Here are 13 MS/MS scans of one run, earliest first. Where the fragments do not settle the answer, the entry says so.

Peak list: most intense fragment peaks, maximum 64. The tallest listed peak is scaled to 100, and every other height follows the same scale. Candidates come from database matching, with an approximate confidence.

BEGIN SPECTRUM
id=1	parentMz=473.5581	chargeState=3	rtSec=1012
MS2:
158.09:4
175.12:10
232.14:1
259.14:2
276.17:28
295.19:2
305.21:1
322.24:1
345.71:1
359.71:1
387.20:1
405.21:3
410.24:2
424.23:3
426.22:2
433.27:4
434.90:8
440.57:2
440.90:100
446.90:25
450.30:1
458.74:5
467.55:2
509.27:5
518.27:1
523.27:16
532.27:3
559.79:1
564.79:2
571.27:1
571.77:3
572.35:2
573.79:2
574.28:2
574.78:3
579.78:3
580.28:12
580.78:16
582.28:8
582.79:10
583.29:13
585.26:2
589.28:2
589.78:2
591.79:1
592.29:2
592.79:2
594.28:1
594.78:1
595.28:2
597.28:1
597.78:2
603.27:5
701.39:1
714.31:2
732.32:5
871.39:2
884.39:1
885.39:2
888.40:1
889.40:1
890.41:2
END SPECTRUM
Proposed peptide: [TMTpro]-QREES[Phospho]ETR
Chance of being right: 99%
Mods: a TMTpro tag on the N-terminus and phosphorylation on S5; Chemical formula: C47[13C]7H93N16[15N]2O24P; Bond coverage: 7 of 7
Peaks accounted for:
  158.09 y1-NH3
  175.12 y1
  259.14 y2-NH3
  276.17 y2
  295.19 b2(2+)
  305.21 whole tag
  359.71 b3(2+)
  387.20 y3-H2O
  405.21 y3
  424.23 b4(2+)
  433.27 b1
  440.90 p-H3PO4(3+)
  458.74 b5-H3PO4(2+)
  467.55 p-H2O(3+)
  523.27 b6-H3PO4(2+)
  572.35 b2-NH3
  573.79 b7-H3PO4(2+)
  603.27 y5-H3PO4
  701.39 b3-NH3
  732.32 y6-H3PO4

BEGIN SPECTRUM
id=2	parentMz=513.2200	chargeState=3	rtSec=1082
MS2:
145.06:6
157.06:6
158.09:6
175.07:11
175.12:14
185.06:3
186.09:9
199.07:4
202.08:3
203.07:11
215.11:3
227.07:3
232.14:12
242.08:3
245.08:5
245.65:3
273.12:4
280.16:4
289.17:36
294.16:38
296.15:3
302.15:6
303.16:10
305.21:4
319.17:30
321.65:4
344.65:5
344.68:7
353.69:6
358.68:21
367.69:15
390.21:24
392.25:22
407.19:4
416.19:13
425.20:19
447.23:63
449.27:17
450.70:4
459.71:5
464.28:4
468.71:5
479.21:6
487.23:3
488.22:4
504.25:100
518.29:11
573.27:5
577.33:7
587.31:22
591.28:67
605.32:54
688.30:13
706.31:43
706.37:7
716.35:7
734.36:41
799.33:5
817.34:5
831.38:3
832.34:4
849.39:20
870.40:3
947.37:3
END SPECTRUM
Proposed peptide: [TMTpro]-SGS[Phospho]SEDSGGASGR
Chance of being right: 75%
Close rivals: [TMTpro]-SGSS[Phospho]EDSGGASGR - 25%
Positional isomers that this scan does not fully resolve.
Peaks accounted for (top candidate):
  145.06 SG internal
  158.09 y1-NH3
  175.07 DS-CO internal
  175.12 y1
  185.06 DS-H2O internal
  186.09 GGA internal
  202.08 SGG internal
  203.07 DS internal
  215.11 y2-NH3
  227.07 ED-H2O internal
  232.14 y2
  245.08 ED internal
  273.12 SGGA internal
  296.15 y7(2+)
  302.15 y3-NH3
  305.21 whole tag
  319.17 y3
  344.65 y8-H2O(2+)
  390.21 y4
  392.25 b1
  447.23 y5
  449.27 b2
  487.23 y6-NH3
  504.25 y6
  518.29 b3-H3PO4
  573.27 y7-H2O
  591.28 y7
  605.32 b4-H3PO4
  688.30 y8-H2O
  706.31 y8
  734.36 b5-H3PO4
  817.34 y9-H2O
  832.34 b5
  849.39 b6-H3PO4
  947.37 b6

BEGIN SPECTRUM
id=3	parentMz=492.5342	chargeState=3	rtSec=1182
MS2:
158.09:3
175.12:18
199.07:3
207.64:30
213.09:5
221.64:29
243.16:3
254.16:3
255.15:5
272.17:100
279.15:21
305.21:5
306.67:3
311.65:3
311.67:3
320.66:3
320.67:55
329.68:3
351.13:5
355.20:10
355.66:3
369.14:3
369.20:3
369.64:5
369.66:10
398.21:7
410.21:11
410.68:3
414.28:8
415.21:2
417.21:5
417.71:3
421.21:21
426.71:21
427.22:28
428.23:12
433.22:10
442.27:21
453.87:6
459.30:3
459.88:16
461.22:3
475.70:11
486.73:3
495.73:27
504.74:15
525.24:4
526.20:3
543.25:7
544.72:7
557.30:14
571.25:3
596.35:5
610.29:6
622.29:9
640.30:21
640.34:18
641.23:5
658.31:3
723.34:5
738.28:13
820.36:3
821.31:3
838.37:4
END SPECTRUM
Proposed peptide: [TMTpro]-HDT[Phospho]PDSS[Phospho]PR
Chance of being right: 95%
Mods: a TMTpro tag on the N-terminus, phosphorylation on T3 and phosphorylation on S7; Chemical formula: C48[13C]7H89N15[15N]2O26P2; Bond coverage: 7 of 8
Peaks accounted for:
  158.09 y1-NH3
  175.12 y1
  213.09 PD internal
  221.64 b1(2+)
  254.16 y2-H2O
  255.15 y2-NH3
  272.17 y2
  279.15 b2(2+)
  305.21 whole tag
  320.66 y6-H3PO4(2+)
  320.67 b3-H3PO4(2+)
  369.20 b4-H3PO4(2+)
  369.64 y6(2+)
  369.66 b3(2+)
  414.28 a1
  426.71 b5-H3PO4(2+)
  428.23 y4-H3PO4
  442.27 b1
  459.88 p-H3PO4(3+)
  475.70 b5(2+)
  526.20 y4
  543.25 y5-H3PO4
  557.30 b2
  640.30 y6-H3PO4
  640.34 b3-H3PO4
  641.23 y5
  738.28 y6
  821.31 y7-H3PO4

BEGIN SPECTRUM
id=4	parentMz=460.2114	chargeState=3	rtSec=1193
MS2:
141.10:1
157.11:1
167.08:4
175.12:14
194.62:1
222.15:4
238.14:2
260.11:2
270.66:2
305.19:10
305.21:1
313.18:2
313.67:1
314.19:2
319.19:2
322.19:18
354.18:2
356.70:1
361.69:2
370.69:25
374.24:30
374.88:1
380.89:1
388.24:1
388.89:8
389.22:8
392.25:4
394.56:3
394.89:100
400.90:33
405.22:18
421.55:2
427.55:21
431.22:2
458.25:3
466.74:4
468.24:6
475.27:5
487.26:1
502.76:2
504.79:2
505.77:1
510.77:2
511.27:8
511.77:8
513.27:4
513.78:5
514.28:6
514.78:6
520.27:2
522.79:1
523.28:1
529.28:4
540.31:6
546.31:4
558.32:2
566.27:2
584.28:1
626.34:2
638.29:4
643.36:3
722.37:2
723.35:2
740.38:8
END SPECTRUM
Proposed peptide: [TMTpro]-S[Phospho]PS[Phospho]PASGRR
Chance of being right: 99%
Mods: a TMTpro tag on the N-terminus, phosphorylation on S1 and phosphorylation on S3; Chemical formula: C44[13C]7H90N16[15N]2O22P2; Bond coverage: 5 of 8
Peaks accounted for:
  157.11 y1-H2O
  175.12 y1
  194.62 y3(2+)
  238.14 y4(2+)
  305.21 whole tag
  313.18 y6-H2O(2+)
  313.67 y6-NH3(2+)
  314.19 y2-NH3
  322.19 y6(2+)
  356.70 y7-H3PO4(2+)
  388.24 y3
  405.22 y8-H3PO4(2+)
  427.55 p-H3PO4(3+)
  458.25 y4-NH3
  475.27 y4
  529.28 y5-NH3
  546.31 y5
  626.34 y6-NH3
  638.29 b3-H3PO4
  643.36 y6

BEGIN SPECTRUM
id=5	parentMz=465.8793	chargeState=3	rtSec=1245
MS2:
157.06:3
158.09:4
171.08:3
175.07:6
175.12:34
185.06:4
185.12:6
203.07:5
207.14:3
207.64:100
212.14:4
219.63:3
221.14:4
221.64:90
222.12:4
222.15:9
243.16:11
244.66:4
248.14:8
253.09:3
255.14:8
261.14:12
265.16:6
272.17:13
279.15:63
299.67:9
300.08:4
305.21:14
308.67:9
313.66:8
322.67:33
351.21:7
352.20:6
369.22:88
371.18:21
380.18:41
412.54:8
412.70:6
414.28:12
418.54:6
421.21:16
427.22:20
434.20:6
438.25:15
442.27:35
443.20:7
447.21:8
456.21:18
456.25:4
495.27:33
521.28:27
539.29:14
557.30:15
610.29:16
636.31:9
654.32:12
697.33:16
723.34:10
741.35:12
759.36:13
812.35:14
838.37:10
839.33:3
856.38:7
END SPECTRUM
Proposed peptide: [TMTpro]-HDSDTS[Phospho]PPR
Chance of being right: 95%
Mods: a TMTpro tag on the N-terminus and phosphorylation on S6; Chemical formula: C48[13C]7H88N15[15N]2O23P; Bond coverage: 7 of 8
Peaks accounted for:
  158.09 y1-NH3
  175.07 DS-CO internal
  175.12 y1
  185.06 DS-H2O internal
  185.12 y3(2+)
  203.07 DS internal
  219.63 y4-H3PO4(2+)
  221.64 b1(2+)
  255.14 y2-NH3
  272.17 y2
  279.15 b2(2+)
  305.21 whole tag
  313.66 b3-H2O(2+)
  322.67 b3(2+)
  351.21 y3-H2O
  352.20 y3-NH3
  369.22 y3
  371.18 b4-H2O(2+)
  380.18 b4(2+)
  414.28 a1
  438.25 y4-H3PO4
  442.27 b1
  539.29 b2-H2O
  557.30 b2
  654.32 y6-H3PO4
  741.35 b4-H2O
  759.36 b4
  839.33 y7
  856.38 y8-H3PO4

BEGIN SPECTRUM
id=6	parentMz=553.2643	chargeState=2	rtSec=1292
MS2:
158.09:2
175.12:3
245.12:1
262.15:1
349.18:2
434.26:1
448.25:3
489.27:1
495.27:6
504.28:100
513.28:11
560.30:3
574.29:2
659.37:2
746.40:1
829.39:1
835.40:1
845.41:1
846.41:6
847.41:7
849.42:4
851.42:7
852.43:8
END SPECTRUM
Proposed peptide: [TMTpro]-EGS[Phospho]VSSR
Chance of being right: 99%
Mods: a TMTpro tag on the N-terminus and phosphorylation on S3; Chemical formula: C35[13C]7H74N11[15N]2O19P; Bond coverage: 5 of 6
Peaks accounted for:
  158.09 y1-NH3
  175.12 y1
  245.12 y2-NH3
  262.15 y2
  349.18 y3
  434.26 b1
  448.25 y4
  504.28 p-H3PO4(2+)
  560.30 b3-H3PO4
  574.29 y6-H3PO4
  659.37 b4-H3PO4
  746.40 b5-H3PO4

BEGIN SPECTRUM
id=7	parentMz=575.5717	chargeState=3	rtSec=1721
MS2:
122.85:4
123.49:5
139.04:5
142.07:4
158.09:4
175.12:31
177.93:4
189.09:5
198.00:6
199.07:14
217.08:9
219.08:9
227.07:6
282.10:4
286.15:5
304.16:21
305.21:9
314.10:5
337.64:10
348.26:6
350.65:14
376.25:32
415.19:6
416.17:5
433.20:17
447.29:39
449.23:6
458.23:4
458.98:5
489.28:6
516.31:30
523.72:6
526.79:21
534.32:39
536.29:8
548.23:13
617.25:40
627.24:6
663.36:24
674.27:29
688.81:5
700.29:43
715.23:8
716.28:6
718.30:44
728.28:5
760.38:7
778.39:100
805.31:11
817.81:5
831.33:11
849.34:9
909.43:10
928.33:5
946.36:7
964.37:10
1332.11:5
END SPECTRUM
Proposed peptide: [TMTpro]-AASEDMTS[Phospho]DEER
Chance of being right: 99%
Mods: a TMTpro tag on the N-terminus and phosphorylation on S8; Chemical formula: C58[13C]7H107N16[15N]2O32PS; Bond coverage: 11 of 11
Peaks accounted for:
  158.09 y1-NH3
  175.12 y1
  189.09 SE-CO internal
  199.07 SE-H2O internal
  217.08 SE internal
  286.15 y2-H2O
  304.16 y2
  305.21 whole tag
  348.26 a1
  376.25 b1
  415.19 y3-H2O
  433.20 y3
  447.29 b2
  516.31 b3-H2O
  534.32 b3
  548.23 y4
  617.25 y5-H3PO4
  663.36 b4
  715.23 y5
  718.30 y6-H3PO4
  760.38 b5-H2O
  778.39 b5
  849.34 y7-H3PO4
  909.43 b6
  964.37 y8-H3PO4

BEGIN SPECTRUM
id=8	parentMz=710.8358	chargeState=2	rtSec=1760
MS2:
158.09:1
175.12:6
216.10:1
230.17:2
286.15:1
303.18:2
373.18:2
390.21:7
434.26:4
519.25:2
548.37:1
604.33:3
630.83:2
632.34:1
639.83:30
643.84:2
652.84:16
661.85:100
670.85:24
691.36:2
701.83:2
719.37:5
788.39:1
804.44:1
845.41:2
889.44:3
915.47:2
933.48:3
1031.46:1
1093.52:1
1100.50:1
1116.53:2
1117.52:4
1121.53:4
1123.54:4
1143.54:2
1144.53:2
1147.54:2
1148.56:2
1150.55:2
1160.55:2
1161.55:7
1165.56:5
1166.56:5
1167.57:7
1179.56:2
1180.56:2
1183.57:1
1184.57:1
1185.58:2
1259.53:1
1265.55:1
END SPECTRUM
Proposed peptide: [TMTpro]-ETS[Phospho]SLESQR
Chance of being right: 80%
Close rivals: [TMTpro]-ET[Phospho]SSLESQR - 15%
Positional isomers that this scan does not fully resolve.
Peaks accounted for (top candidate):
  158.09 y1-NH3
  175.12 y1
  216.10 SQ internal
  286.15 y2-NH3
  303.18 y2
  373.18 y3-NH3
  390.21 y3
  434.26 b1
  519.25 y4
  604.33 b3-H3PO4
  632.34 y5
  661.85 p-H3PO4(2+)
  691.36 b4-H3PO4
  701.83 p-H2O(2+)
  719.37 y6
  788.39 y7-H3PO4
  804.44 b5-H3PO4
  889.44 y8-H3PO4
  933.48 b6-H3PO4
  1031.46 b6

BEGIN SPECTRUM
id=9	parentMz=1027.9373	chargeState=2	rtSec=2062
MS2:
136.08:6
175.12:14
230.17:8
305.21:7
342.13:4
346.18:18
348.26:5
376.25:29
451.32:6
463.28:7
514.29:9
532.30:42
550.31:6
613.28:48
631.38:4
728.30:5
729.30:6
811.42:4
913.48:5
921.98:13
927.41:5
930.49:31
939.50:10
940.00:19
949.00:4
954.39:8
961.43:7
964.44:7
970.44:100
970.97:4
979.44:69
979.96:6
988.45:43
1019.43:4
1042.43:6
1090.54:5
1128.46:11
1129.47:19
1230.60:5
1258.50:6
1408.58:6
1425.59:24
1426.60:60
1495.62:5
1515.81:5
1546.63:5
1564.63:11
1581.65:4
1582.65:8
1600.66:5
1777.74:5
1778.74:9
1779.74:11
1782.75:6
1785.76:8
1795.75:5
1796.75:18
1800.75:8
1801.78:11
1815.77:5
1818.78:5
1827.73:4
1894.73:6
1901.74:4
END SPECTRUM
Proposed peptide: [TMTpro]-ASS[Phospho]PAESSPEDSGYMR
Chance of being right: 99%
Mods: a TMTpro tag on the N-terminus and phosphorylation on S3; Chemical formula: C75[13C]7H129N20[15N]2O35PS; Bond coverage: 8 of 15
Peaks accounted for:
  136.08 immonium Y
  175.12 y1
  305.21 whole tag
  342.13 PED internal
  348.26 a1
  376.25 b1
  463.28 b2
  532.30 b3-H3PO4
  613.28 y5
  728.30 y6
  927.41 b6
  954.39 y8
  1128.46 y10
  1425.59 y13
  1581.65 y15-H3PO4

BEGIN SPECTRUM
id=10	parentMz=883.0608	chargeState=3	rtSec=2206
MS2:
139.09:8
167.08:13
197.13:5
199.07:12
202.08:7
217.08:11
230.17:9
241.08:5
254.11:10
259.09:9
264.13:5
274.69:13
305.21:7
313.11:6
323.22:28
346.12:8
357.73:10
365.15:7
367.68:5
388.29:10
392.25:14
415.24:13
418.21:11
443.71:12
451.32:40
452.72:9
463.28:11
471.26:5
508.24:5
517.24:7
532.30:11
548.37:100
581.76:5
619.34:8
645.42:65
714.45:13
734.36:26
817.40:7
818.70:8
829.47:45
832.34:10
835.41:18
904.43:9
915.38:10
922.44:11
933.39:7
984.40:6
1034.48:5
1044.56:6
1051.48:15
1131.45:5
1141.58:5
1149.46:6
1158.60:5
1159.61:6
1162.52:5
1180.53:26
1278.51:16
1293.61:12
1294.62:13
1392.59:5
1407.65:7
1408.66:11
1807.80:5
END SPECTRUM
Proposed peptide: [TMTpro]-SAS[Phospho]SDTSEELNSQDS[Phospho]PPK[TMTpro]
Chance of being right: 70%
Close rivals: [TMTpro]-SASS[Phospho]DTSEELNSQDS[Phospho]PPK[TMTpro] - 30%
Positional isomers that this scan does not fully resolve.
Peaks accounted for (top candidate):
  199.07 DT-H2O internal
  202.08 NS internal
  217.08 DT internal
  241.08 EE-H2O internal
  259.09 EE internal
  274.69 y2(2+)
  305.21 whole tag
  323.22 y3(2+)
  346.12 SEE internal
  357.73 y4-H3PO4(2+)
  392.25 b1
  415.24 y5-H3PO4(2+)
  451.32 y1
  463.28 b2
  532.30 b3-H3PO4
  548.37 y2
  619.34 b4-H3PO4
  645.42 y3
  714.45 y4-H3PO4
  734.36 b5-H3PO4
  829.47 y5-H3PO4
  832.34 b5
  835.41 b6-H3PO4
  915.38 b6-H2O
  922.44 b7-H3PO4
  933.39 b6
  1044.56 y7-H3PO4
  1051.48 b8-H3PO4
  1131.45 b8-H2O
  1149.46 b8
  1158.60 y8-H3PO4
  1159.61 y8-H3PO4+i
  1180.53 b9-H3PO4
  1278.51 b9
  1293.61 b10-H3PO4
  1294.62 b10-H3PO4+i
  1407.65 b11-H3PO4
  1408.66 b11-H3PO4+i

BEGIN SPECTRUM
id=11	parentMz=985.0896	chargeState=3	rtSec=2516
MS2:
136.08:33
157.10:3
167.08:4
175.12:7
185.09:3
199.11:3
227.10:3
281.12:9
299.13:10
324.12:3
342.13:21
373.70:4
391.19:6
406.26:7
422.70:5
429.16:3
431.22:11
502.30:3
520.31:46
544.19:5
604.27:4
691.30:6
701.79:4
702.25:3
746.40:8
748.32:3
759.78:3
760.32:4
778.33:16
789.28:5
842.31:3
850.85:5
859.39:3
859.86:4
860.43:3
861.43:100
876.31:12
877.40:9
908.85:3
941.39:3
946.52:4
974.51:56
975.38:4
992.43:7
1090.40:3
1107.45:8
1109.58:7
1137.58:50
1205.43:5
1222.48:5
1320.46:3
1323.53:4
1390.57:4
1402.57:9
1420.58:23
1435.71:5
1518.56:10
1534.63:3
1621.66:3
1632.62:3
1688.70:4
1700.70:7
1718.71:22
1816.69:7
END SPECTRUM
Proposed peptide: [TMTpro]-TNPEDIYPSNPTDDDVSSGSS[Phospho]SER
Chance of being right: 65%
Close rivals: [TMTpro]-TNPEDIYPSNPTDDDVSSGS[Phospho]SSER - 30%
Positional isomers that this scan does not fully resolve.
Peaks accounted for (top candidate):
  136.08 immonium Y
  157.10 PS-CO internal
  167.08 PS-H2O internal
  175.12 y1
  185.09 PS internal
  199.11 PT internal
  227.10 PE internal
  281.12 PSN-H2O internal
  299.13 PSN internal
  324.12 PED-H2O internal
  342.13 PED internal
  391.19 y3
  406.26 b1
  429.16 PTDD internal
  502.30 b2-H2O
  520.31 b2
  544.19 PTDDD internal
  604.27 y6-H3PO4
  691.30 y7-H3PO4
  702.25 y6
  746.40 b4
  759.78 y14(2+)
  778.33 y8-H3PO4
  789.28 y7
  859.86 y17-H3PO4(2+)
  861.43 b5
  876.31 y8
  877.40 y9-H3PO4
  908.85 y17(2+)
  941.39 y18-H3PO4(2+)
  946.52 a6
  974.51 b6
  975.38 y9
  992.43 y10-H3PO4
  1090.40 y10
  1107.45 y11-H3PO4
  1109.58 a7
  1137.58 b7
  1205.43 y11
  1222.48 y12-H3PO4
  1320.46 y12
  1323.53 y13-H3PO4
  1420.58 y14-H3PO4
  1435.71 b10
  1518.56 y14
  1534.63 y15-H3PO4
  1621.66 y16-H3PO4
  1718.71 y17-H3PO4
  1816.69 y17

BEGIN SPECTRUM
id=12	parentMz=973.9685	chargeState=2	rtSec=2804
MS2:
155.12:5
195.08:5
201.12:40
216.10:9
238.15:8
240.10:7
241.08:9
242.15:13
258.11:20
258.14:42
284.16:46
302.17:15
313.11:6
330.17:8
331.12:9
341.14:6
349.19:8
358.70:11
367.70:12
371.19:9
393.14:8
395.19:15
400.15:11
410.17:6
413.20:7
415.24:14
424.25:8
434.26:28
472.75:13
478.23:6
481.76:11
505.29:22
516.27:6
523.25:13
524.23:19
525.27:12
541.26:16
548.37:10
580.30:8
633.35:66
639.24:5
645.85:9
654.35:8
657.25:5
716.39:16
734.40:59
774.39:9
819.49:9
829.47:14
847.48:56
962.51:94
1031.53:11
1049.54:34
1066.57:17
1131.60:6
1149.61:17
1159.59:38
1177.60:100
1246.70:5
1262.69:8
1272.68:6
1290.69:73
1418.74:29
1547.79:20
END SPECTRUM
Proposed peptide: [TMTpro]-EAQTLDSQIQETS[Phospho]I
Chance of being right: 95%
Mods: a TMTpro tag on the N-terminus and phosphorylation on S13; Chemical formula: C72[13C]7H133N18[15N]2O34P; Bond coverage: 11 of 13
Peaks accounted for:
  201.12 y2-H3PO4
  216.10 SQ internal
  240.10 QE-H2O internal
  242.15 QI internal
  258.11 QE internal
  302.17 y3-H3PO4
  313.11 DSQ-H2O internal
  330.17 TLD internal
  331.12 DSQ internal
  371.19 IQE internal
  400.15 y3
  434.26 b1
  505.29 b2
  633.35 b3
  639.24 y5-H2O
  657.25 y5
  716.39 b4-H2O
  734.40 b4
  819.49 a5
  829.47 b5-H2O
  847.48 b5
  962.51 b6
  1031.53 b7-H2O
  1049.54 b7
  1149.61 a8
  1159.59 b8-H2O
  1177.60 b8
  1262.69 a9
  1272.68 b9-H2O
  1290.69 b9
  1418.74 b10
  1547.79 b11

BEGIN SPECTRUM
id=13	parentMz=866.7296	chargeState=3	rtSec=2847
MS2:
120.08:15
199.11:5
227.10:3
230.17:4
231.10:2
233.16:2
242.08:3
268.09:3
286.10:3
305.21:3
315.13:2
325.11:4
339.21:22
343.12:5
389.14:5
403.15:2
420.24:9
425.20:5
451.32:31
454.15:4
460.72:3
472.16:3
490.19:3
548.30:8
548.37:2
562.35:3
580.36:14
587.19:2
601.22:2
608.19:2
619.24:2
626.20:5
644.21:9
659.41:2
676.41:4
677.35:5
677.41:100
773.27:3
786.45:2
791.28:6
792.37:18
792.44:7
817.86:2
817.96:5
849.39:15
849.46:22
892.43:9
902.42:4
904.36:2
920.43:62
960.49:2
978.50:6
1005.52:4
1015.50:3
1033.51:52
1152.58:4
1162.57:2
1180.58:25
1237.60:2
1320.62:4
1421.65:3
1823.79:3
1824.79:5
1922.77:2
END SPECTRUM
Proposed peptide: [TMTpro]-DQEDGALFGS[Phospho]DTEGDPEK[TMTpro]
Chance of being right: 85%
Close rivals: [TMTpro]-DQEDGALFGSDT[Phospho]EGDPEK[TMTpro] - 15%
Positional isomers that this scan does not fully resolve.
Mods: a TMTpro tag on the N-terminus, phosphorylation on S10 and a TMTpro tag on K18; Chemical formula: C94[13C]14H167N22[15N]4O45P; Bond coverage: 15 of 17
Peaks accounted for (top candidate):
  120.08 immonium F
  199.11 PE-CO internal
  227.10 PE internal
  231.10 TE internal
  305.21 whole tag
  339.21 y3(2+)
  403.15 DTEG internal
  420.24 b1
  451.32 y1
  548.30 b2
  562.35 y2-H2O
  580.36 y2
  659.41 y3-H2O
  677.35 b3
  677.41 y3
  792.37 b4
  792.44 y4
  849.39 b5
  849.46 y5
  892.43 a6
  902.42 b6-H2O
  920.43 b6
  960.49 y6-H2O
  978.50 y6
  1005.52 a7
  1015.50 b7-H2O
  1033.51 b7
  1152.58 a8
  1162.57 b8-H2O
  1180.58 b8
  1237.60 b9
  1320.62 y10-H3PO4
  1421.65 b11-H3PO4
  1823.79 b15-H3PO4
  1824.79 b15-H3PO4+i

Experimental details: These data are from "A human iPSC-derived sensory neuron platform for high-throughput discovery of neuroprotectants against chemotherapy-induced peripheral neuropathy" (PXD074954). The origin of the sample is Homo sapiens. The study builds a human iPSC-derived sensory neuron model of paclitaxel-induced axon degeneration and screens kinase inhibitors for neuroprotection, identifying STE20 kinases (MAP4K4, MINK1, TNIK) as targets. This dataset holds the 24 high-pH reversed-phase fractions of one TMTpro 18plex phosphoproteome multiplex, in which the compared conditions are mixed within each run. The sample: run type: fraction series; extract: Fe-NTA phosphopeptide enrichment; fraction: 17. Digestion enzyme: trypsin. Precursors were fragmented using HCD; instrument: Orbitrap Ascend.